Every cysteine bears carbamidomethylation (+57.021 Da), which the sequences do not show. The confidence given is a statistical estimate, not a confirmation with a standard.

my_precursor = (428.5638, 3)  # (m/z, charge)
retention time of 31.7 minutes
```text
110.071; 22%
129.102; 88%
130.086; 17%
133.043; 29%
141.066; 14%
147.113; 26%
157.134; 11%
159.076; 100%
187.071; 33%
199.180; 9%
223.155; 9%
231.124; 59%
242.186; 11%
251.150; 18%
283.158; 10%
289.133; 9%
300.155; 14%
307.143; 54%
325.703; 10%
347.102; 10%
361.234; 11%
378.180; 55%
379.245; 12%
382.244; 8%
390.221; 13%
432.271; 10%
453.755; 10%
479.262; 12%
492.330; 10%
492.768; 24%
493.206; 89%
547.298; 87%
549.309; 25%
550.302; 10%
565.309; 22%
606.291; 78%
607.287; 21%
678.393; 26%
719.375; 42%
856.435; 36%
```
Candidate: DALKHLLDACK, 0.99
Mods: only the fixed ones | Error: -0.6 ppm | Explained intensity: 86% | Precursor neutral mass: 1282.670 Da | Stretches of unproven order: none
What each peak is:
147.113  y1 +K
307.143  y2 +C
378.180  y3 +A
493.206  y4 +D
606.291  y5 +L
719.375  y6 +L
856.435  y7 +H
492.768  y8++ +K
549.309  y9++ +L
390.221  y10+++ +A
187.071  b2 +DA
300.155  b3 +L
565.309  b5 +KH
283.158  b5++
678.393  b6 +L
453.755  b8++ +LD
129.102  y1-H2O
130.086  y1-NH3
289.133  y2-H2O
547.298  b5-H2O
159.076  a2
223.155  int(HL-CO)
242.186  int(LK)
251.150  int(HL)
347.102  int(DAC)
379.245  int(LKH)
479.262  int(HLLD)
492.330  int(LKHL)
110.071  imm(H)
133.043  imm(C(cam))

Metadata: Precursors were fragmented using HCD. These are synthetic peptides, not a digest.